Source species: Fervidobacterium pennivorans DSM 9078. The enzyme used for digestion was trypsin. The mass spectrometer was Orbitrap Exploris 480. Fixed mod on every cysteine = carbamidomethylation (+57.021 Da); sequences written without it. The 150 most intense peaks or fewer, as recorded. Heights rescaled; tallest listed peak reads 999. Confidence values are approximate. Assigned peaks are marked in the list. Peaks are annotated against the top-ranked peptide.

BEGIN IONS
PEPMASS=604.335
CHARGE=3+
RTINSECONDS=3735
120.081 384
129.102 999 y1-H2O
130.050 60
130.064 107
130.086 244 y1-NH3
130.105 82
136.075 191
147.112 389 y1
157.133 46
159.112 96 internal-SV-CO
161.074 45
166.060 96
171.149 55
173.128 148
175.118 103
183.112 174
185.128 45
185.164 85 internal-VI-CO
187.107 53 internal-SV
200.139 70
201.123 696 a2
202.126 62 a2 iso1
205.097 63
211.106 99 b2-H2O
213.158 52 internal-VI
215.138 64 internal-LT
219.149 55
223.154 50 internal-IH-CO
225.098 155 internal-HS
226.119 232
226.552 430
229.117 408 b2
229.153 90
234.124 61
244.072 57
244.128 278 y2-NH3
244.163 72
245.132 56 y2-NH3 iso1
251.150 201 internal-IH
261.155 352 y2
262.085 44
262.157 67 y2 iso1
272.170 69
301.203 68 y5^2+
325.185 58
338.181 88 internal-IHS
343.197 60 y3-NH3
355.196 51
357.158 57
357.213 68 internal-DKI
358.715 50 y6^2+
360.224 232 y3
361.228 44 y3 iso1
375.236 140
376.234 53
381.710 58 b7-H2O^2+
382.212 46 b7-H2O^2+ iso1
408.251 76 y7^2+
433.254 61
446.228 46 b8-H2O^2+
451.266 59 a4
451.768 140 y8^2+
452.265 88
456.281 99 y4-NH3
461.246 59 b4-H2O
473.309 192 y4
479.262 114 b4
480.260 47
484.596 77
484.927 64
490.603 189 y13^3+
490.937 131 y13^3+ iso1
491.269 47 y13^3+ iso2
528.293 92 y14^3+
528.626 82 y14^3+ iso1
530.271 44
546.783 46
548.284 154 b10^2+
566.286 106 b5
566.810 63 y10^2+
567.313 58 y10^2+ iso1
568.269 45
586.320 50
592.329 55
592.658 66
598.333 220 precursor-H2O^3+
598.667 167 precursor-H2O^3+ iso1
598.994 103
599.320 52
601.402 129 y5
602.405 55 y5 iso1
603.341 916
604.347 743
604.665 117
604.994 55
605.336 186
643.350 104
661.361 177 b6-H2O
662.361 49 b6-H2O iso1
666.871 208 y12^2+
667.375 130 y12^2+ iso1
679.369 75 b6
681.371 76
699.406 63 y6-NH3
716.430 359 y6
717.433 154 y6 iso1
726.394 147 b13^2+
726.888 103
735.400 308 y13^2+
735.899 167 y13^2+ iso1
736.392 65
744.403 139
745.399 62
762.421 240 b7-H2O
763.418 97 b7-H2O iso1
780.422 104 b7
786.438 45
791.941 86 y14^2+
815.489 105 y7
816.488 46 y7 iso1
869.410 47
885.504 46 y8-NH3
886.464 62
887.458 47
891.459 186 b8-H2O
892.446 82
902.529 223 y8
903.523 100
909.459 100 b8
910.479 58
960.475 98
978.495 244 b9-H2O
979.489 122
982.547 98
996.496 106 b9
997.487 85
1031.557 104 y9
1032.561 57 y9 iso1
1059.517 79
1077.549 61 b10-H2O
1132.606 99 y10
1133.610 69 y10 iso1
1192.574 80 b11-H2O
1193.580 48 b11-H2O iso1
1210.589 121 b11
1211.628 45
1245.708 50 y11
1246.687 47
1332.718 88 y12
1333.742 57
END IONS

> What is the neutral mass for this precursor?
From (m/z − 1.00728) × 3 we get 1809.983 Da.

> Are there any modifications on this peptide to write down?
None to report.

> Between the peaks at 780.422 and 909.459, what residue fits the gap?
The gap comes to 129.037. The residue that fits is glutamate (E), residue mass 129.043.

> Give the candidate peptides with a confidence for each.
EVIHSLTESVDKIVNK (prob. 99%)